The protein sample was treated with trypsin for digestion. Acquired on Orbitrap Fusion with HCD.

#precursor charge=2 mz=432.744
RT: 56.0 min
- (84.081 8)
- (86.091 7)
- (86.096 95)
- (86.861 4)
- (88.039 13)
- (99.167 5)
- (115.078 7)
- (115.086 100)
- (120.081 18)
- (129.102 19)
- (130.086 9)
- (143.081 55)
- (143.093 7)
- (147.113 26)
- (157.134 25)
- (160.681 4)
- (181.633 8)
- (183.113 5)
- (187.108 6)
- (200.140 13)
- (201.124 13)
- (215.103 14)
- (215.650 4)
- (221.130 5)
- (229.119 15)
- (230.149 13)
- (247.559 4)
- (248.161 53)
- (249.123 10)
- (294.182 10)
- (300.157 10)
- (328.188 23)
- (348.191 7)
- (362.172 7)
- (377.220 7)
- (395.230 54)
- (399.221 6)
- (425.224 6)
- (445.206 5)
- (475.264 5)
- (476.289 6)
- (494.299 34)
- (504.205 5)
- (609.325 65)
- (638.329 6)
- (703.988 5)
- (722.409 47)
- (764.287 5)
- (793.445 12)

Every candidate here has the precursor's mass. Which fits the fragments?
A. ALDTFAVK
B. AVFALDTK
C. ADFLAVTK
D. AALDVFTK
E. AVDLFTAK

D

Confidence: high, 99%
Fragment ions: 147.113 -> y1, 248.161 -> y2, 395.230 -> y3, 494.299 -> y4, 609.325 -> y5, 722.409 -> y6, 793.445 -> y7, 143.081 -> b2, 129.102 -> y1-H2O, 130.086 -> y1-NH3, 230.149 -> y2-H2O, 377.220 -> y3-H2O, 476.289 -> y4-H2O, 115.086 -> a2, 187.108 -> int DV-CO, 201.124 -> int LD-CO, 215.103 -> int DV, 221.130 -> int FT-CO, 229.119 -> int LD, 249.123 -> int FT, 300.157 -> int ALD, 328.188 -> int LDV, 348.191 -> int VFT, 362.172 -> int DVF, 399.221 -> int ALDV, 84.081 -> imm. K-NH3, 86.096 -> imm. L/I, 88.039 -> imm. D, 120.081 -> imm. F